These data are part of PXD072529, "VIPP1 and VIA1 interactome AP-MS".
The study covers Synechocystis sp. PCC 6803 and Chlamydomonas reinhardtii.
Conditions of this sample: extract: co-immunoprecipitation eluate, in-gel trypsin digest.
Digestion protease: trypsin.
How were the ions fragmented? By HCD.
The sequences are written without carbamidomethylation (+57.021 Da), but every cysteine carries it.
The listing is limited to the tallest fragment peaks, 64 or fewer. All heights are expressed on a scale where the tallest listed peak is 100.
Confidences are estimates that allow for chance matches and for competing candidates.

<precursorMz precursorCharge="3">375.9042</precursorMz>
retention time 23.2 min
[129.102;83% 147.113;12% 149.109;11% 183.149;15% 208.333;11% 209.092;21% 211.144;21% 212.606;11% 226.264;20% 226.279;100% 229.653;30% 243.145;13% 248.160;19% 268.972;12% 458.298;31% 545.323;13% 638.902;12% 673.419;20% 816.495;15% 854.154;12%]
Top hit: NKPLKSPLTK, 99%
PTMs: none
Theoretical neutral mass: 1124.6917 Da
Error: -0.9 ppm
Taxon: Chlamydomonas reinhardtii
Identified fragments: y1-H2O (129.102); y4 (458.298); y4++ (229.653); y6 (673.419); y2 (248.160); b2 (243.145); y5 (545.323); y1 (147.113)